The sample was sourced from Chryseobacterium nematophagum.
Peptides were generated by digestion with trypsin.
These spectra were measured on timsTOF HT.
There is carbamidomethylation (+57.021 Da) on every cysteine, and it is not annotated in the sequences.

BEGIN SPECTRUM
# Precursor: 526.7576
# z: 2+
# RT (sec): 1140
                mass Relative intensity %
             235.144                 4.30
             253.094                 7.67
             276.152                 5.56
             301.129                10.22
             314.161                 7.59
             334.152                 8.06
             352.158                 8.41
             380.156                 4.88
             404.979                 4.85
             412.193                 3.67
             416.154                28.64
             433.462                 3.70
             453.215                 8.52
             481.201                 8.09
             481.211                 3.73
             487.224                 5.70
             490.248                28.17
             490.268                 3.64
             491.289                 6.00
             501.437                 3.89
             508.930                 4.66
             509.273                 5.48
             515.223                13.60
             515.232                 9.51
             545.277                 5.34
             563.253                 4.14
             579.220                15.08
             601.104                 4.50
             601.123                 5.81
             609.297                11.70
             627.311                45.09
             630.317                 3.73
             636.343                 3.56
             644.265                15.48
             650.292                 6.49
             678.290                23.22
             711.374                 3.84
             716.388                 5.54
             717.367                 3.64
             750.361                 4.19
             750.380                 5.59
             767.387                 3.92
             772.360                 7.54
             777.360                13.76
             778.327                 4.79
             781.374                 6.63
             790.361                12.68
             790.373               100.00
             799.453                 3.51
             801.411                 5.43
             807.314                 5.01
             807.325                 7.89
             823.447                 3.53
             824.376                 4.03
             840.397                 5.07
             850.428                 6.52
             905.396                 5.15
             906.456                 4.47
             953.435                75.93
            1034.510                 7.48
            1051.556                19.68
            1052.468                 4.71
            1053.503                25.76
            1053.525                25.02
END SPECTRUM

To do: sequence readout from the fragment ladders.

For the precursor at m/z 526.7576 in charge state 2+, the neutral mass is 1051.501 Da.

Here is the y series, read from the C-terminus and starting from water plus a proton (19.018):
y2 276.152: +257.134 = a gap that fits A + W, or E + K, or R + T (order open)
y4 490.248: +214.096 = a gap that fits D + V (order open)
y5 627.311: +137.063 = H
y6 790.373: +163.062 = Y
y7 953.435: +163.062 = Y
The whole peptide (MH+) lies 99.07 above the last y ion, matching V

The b ladder begins at 1.007 (a proton) and is read from the N-terminus:
b 563.253: +562.246 = a gap that this step does not resolve
b 678.290: +115.037 = D
b 777.360: +99.070 = V
Last b ion to whole peptide (MH+, less water): 257.14 = a gap that fits E + K, or R + T (order open)

Together the steps give VYYHDV[257.134 Da], with each open stretch written as its mass.

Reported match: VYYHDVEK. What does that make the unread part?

- EK: calculated 257.138, observed 257.134
Its calculated mass is 1051.497 Da, and the precursor gives 1051.501.

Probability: 0.99
Labelled peaks: 276.15 [y2], 490.25 [y4], 627.31 [y5], 314.16 [y5++], 790.37 [y6], 953.44 [y7], 563.25 [b4], 678.29 [b5], 777.36 [b6], 609.30 [y5-H2O], 772.36 [y6-H2O], 235.14 [a2], 650.29 [a5], 253.09 [int HD], 301.13 [int YH], 416.15 [int YHD], 481.20 [int HDVE], 515.22 [int YHDV], 579.22 [int YYHD]